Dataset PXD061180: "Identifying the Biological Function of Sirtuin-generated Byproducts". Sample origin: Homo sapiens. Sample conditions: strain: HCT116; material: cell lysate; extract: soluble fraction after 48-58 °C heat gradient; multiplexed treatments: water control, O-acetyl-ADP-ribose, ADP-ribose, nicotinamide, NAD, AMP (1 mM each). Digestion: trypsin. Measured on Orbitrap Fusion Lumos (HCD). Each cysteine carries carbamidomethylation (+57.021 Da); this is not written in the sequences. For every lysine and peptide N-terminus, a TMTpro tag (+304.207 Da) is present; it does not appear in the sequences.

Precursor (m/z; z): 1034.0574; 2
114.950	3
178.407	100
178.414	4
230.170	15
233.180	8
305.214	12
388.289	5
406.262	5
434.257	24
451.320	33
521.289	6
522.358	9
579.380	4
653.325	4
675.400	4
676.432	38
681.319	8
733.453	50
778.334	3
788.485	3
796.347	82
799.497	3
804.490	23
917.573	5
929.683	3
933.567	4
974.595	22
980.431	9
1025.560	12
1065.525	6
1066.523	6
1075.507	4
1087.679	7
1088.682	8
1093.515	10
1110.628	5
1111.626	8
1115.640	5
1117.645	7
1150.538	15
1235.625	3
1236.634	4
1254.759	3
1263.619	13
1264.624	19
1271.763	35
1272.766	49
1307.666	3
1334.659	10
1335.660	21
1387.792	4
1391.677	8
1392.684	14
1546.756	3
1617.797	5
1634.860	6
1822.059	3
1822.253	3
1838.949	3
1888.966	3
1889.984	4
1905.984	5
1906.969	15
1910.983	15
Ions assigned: 451.320 (y1 +K); 522.358 (y2 +A); 579.380 (y3 +G); 676.432 (y4 +P); 733.453 (y5 +G); 804.490 (y6 +A); 917.573 (y7 +L); 974.595 (y8 +G); 1087.679 (y9 +L); 1271.763 (y11 +PS); 434.257 (b1 +E); 521.289 (b2 +S); 681.319 (b3 +C); 796.347 (b4 +D); 980.431 (b6 +PS); 1093.515 (b7 +L); 1150.538 (b8 +G); 1263.619 (b9 +L); 1334.659 (b10 +A); 1391.677 (b11 +G); 778.334 (b4-H2O); 1075.507 (b7-H2O); 406.262 (a1); 653.325 (a3); 1065.525 (a7); 1235.625 (a9); 305.214 (tag ion); 1066.523 (a7 iso1); 1088.682 (y9 iso1); 1264.624 (b9 iso1); 1272.766 (y11 iso1)
Candidate peptides:
1) ESCDPSLGLAGPGAK (0.99)
Chemical formula: C76[13C]14H149N19[15N]4O29S
Monoisotopic mass: 2066.0963 Da
Matched intensity: 64%
Bond coverage: 13 of 14
Source protein: Transforming acidic coiled-coil-containing protein 1 (TACC1, O75410)
Species: Homo sapiens
Precursor neutral mass: 2066.100 Da
Residues whose order the peaks leave open: P5-S6